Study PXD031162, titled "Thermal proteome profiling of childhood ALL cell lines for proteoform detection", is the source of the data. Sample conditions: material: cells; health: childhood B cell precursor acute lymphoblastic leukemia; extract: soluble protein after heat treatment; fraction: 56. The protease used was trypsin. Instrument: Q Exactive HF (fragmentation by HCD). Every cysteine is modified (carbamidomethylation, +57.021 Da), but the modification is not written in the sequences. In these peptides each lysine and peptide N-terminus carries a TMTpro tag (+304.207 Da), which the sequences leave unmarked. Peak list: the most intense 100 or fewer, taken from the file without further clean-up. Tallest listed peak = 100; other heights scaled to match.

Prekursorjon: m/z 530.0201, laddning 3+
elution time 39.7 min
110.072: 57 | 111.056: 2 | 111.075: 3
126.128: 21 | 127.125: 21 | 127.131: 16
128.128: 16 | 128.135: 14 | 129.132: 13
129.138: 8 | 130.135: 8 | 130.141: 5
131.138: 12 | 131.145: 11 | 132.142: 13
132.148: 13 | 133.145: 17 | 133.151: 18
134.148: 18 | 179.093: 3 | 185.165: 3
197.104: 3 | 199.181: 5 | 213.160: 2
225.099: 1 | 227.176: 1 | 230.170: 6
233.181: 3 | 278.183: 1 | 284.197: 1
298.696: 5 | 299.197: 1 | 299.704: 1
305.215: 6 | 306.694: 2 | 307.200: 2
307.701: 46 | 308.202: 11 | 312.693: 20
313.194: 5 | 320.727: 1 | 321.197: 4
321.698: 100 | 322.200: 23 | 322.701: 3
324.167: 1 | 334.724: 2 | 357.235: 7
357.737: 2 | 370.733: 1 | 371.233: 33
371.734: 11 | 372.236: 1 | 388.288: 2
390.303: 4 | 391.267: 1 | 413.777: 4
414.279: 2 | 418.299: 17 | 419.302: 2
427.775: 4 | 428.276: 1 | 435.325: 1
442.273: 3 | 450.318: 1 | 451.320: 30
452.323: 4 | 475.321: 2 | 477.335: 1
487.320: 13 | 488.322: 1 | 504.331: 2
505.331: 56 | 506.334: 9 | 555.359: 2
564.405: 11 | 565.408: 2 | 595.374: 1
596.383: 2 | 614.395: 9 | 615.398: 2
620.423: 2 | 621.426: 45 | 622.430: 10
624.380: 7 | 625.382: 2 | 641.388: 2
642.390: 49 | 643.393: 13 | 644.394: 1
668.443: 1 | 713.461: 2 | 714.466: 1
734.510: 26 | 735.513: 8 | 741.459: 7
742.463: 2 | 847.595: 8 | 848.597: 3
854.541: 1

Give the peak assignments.
451.320 = y1, 564.405 = y2, 621.426 = y3, 734.510 = y4, 847.595 = y5, 418.299 = b1, 505.331 = b2, 642.390 = b3, 321.698 = b3^2, 741.459 = b4, 371.233 = b4^2, 854.541 = b5, 427.775 = b5^2, 487.320 = b2-H2O, 624.380 = b3-H2O, 312.693 = b3-H2O^2, 390.303 = a1, 477.335 = a2, 614.395 = a3, 713.461 = a4, 185.165 = VI-CO internal, 197.104 = SH-CO internal, 199.181 = II-CO internal, 213.160 = VI internal, 225.099 = SH internal, 227.176 = II internal, 284.197 = IIG internal, 324.167 = SHV internal, 110.072 = imm. H, 305.215 = intact tag, 126.128 = reporter, 127.125 = reporter, 127.131 = reporter, 128.128 = reporter, 128.135 = reporter, 129.132 = reporter, 129.138 = reporter, 130.135 = reporter, 130.141 = reporter, 131.138 = reporter, 131.145 = reporter, 132.142 = reporter, 132.148 = reporter, 133.145 = reporter, 133.151 = reporter, 134.148 = reporter, 111.075 = imm. H 13C, 313.194 = b3-H2O^2 13C, 322.200 = b3^2 13C, 322.701 = b3^2 13C2, 371.734 = b4^2 13C, 372.236 = b4^2 13C2, 419.302 = b1 13C, 428.276 = b5^2 13C, 452.323 = y1 13C, 488.322 = b2-H2O 13C, 506.334 = b2 13C, 565.408 = y2 13C, 615.398 = a3 13C, 622.430 = y3 13C, 625.382 = b3-H2O 13C, 643.393 = b3 13C, 644.394 = b3 13C2, 714.466 = a4 13C, 735.513 = y4 13C, 742.463 = b4 13C, 848.597 = y5 13C

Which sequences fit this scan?
ISHVIIGLK, very strong

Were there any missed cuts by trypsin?
Count: 0.